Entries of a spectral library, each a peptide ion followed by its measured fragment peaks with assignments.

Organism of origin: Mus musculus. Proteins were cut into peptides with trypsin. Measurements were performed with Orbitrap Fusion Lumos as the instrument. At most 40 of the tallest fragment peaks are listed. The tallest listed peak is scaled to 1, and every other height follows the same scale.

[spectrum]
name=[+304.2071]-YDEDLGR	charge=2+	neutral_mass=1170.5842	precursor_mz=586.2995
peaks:
(110.071 0.06)
(136.075 0.10) <immonium Y>
(158.092 0.07) <y1-NH3>
(175.118 0.16) <y1>
(227.102 0.09)
(230.170 0.16)
(305.214 0.12) <whole tag>
(345.224 0.40) <y3>
(427.218 0.08)
(444.288 0.06)
(451.319 0.29)
(460.251 0.06) <y4>
(522.356 0.05)
(526.770 0.06)
(562.351 0.06)
(579.378 0.09)
(584.285 0.11)
(589.293 0.16) <y5>
(605.321 0.09)
(625.322 0.05)
(627.328 0.07)
(678.446 0.06)
(694.300 0.06)
(695.299 0.14)
(697.307 0.13)
(698.310 0.15)
(699.312 0.36)
(725.301 0.06)
(727.308 0.05)
(739.405 0.41)
(782.447 0.29)
(827.373 0.13) <b4>
(837.405 0.15)
(854.432 1.00)
(904.541 0.14)
(999.447 0.06)
(1015.468 0.50)
(1052.531 0.06)
(1079.524 0.07)
(1080.527 0.08)
Chance of being right: 98%

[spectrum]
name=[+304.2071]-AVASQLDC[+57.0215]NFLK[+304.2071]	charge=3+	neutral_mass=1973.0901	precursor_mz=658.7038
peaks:
(120.080 0.13) <immonium F>
(198.087 0.03) <int(SQ-H2O)>
(216.097 0.09) <int(SQ)>
(230.170 0.11)
(234.123 0.05)
(258.054 0.03)
(275.080 0.10) <int(C[+57.0215]N)>
(276.064 0.09) <int(DC[+57.0215])>
(305.214 0.12) <whole tag>
(316.706 0.05)
(348.256 0.05) <a1>
(376.251 0.37) <b1>
(377.127 0.04)
(388.287 0.06)
(390.107 0.04) <int(DC[+57.0215]N)>
(422.148 0.06) <int(C[+57.0215]NF)>
(447.324 0.06) <a2>
(451.319 1.00) <y1>
(475.319 0.63) <b2>
(537.176 0.04) <int(DC[+57.0215]NF)>
(546.356 0.82) <b3>
(564.403 0.75) <y2>
(605.393 0.03) <a4>
(615.377 0.33) <b4-H2O>
(633.388 0.36) <b4>
(650.415 0.12)
(711.471 0.20) <y3>
(733.451 0.10) <a5>
(743.436 0.30) <b5-H2O>
(761.446 0.67) <b5>
(808.487 0.04) <y4-NH3>
(825.513 0.09) <y4>
(874.530 0.19) <b6>
(954.521 0.04)
(985.544 0.04) <y5>
(989.556 0.27) <b7>
(1058.578 0.04)
(1100.569 0.04) <y6>
(1160.595 0.07)
(1410.698 0.06) <b10>
Chance of being right: 99%

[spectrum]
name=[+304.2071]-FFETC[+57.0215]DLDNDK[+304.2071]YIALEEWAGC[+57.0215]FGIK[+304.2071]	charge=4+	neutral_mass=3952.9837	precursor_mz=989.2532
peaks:
(110.071 0.05)
(120.080 0.15) <immonium F>
(136.075 0.09) <immonium Y>
(157.133 0.06) <int(IA-CO)>
(159.091 0.34) <immonium W>
(181.579 0.08)
(185.128 0.06) <int(IA)>
(230.169 0.22)
(232.176 0.08)
(243.133 0.06) <int(LE)>
(259.092 0.06) <int(EE)>
(305.214 0.24) <whole tag>
(323.224 0.08)
(365.127 0.06) <int(GC[+57.0215]F)>
(388.287 0.23)
(424.286 0.06) <a1>
(451.319 1.00) <y1>
(452.282 0.29) <b1>
(564.403 0.21) <y2>
(599.350 0.16) <b2>
(615.345 0.10)
(621.424 0.53) <y3>
(662.377 0.06) <int(NDK[+304.2071])>
(714.414 0.17)
(728.392 0.32) <b3>
(768.492 0.30) <y4>
(777.406 0.08) <int(DNDK[+304.2071])>
(829.440 0.17) <b4>
(985.543 0.30) <y6>
(1104.497 0.40) <b6>
(1332.608 0.05) <b8>
(1561.676 0.11) <b10>
(1975.967 0.07) <b11-H2O>
(1993.976 0.38) <b11>
(2130.050 0.10)
(2157.039 0.63) <b12>
(2270.124 0.24) <b13>
(2341.160 0.26) <b14>
(2694.267 0.10)
(2966.367 0.24)
Chance of being right: 99%

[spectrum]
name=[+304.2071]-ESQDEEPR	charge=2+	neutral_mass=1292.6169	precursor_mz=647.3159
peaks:
(112.087 0.01) <immonium R-NH3>
(115.086 0.01)
(140.082 0.02)
(158.092 0.02) <y1-NH3>
(175.119 0.09) <y1>
(212.139 0.02)
(230.170 0.03)
(254.161 0.01) <y2-H2O>
(255.145 0.13) <y2-NH3>
(272.171 0.55) <y2>
(305.214 0.01) <whole tag>
(331.125 0.01) <int(SQD)>
(366.177 0.01)
(401.214 0.05) <y3>
(406.262 0.02) <a1>
(434.257 0.06) <b1>
(512.246 0.02) <y4-H2O>
(521.289 0.02) <b2>
(530.256 0.22) <y4>
(628.257 0.01) <y5-NH3>
(645.283 0.02) <y5>
(649.347 0.03) <b3>
(764.374 0.13) <b4>
(773.342 0.01) <y6>
(860.373 0.09) <y7>
(865.421 0.02) <a5>
(867.339 0.01)
(893.416 0.08) <b5>
(994.463 0.04) <a6>
(1022.458 0.10) <b6>
(1046.437 0.01)
(1064.460 0.04)
(1076.464 0.01)
(1102.458 0.01)
(1116.465 0.02)
(1119.475 0.16)
(1136.497 1.00)
(1164.492 0.07)
(1293.623 0.37) <precursor>
Chance of being right: 99%

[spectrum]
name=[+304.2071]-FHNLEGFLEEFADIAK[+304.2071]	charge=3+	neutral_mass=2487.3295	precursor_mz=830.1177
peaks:
(110.071 0.07) <immonium H>
(120.080 0.16) <immonium F>
(136.075 0.05)
(175.118 0.04)
(230.170 0.11)
(243.133 0.07) <int(LE)>
(300.155 0.03) <int(LEG)>
(305.214 0.12) <whole tag>
(323.224 0.04)
(334.139 0.06) <int(EGF)>
(372.176 0.04) <int(LEE)>
(388.287 0.05)
(418.298 0.05)
(424.287 0.04) <a1>
(451.319 0.44) <y1>
(452.282 0.21) <b1>
(522.356 0.51) <y2>
(561.345 0.09) <a2>
(589.341 0.37) <b2>
(635.440 0.17) <y3>
(703.383 0.88) <b3>
(750.466 0.19) <y4>
(771.446 0.04)
(788.472 0.18) <a4>
(816.467 0.37) <b4>
(821.503 0.13) <y5>
(917.514 0.05) <a5>
(928.486 0.05) <b5-NH3>
(945.509 0.39) <b5>
(968.570 0.05) <y6>
(985.505 0.13) <b6-NH3>
(1002.531 1.00) <b6>
(1104.583 0.07)
(1121.604 0.59) <a7>
(1131.586 0.05) <b7-H2O>
(1149.599 0.46) <b7>
(1262.683 0.15) <b8>
(1391.726 0.18) <b9>
(1520.766 0.09) <b10>
(1659.883 0.04)
Chance of being right: 99%

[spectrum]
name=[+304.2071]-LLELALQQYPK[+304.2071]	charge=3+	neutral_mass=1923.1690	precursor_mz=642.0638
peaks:
(136.075 0.08) <immonium Y>
(213.087 0.03)
(229.154 0.09)
(230.170 0.06)
(239.113 0.05)
(240.097 0.05)
(242.149 0.07) <int(LQ)>
(257.124 0.05) <int(QQ)>
(264.134 0.03)
(305.214 0.07) <whole tag>
(362.236 0.04)
(388.287 0.05)
(390.303 0.03) <a1>
(418.298 0.13) <b1>
(451.319 0.27) <y1>
(531.382 0.11) <b2>
(547.370 0.04)
(548.372 1.00) <y2>
(556.340 0.03)
(564.403 0.06)
(604.398 0.05)
(632.430 0.03) <a3>
(659.422 0.03)
(660.424 0.64) <b3>
(661.383 0.07)
(711.435 0.11) <y3>
(717.482 0.09)
(745.513 0.03) <a4>
(773.508 0.52) <b4>
(774.466 0.03)
(800.462 0.03)
(801.464 0.05)
(816.550 0.03) <a5>
(822.467 0.04) <y4-NH3>
(830.566 0.03)
(843.543 0.03)
(844.545 0.76) <b5>
(957.628 0.19) <b6>
(1085.687 0.06) <b7>
(1213.746 0.04) <b8>
Chance of being right: 99%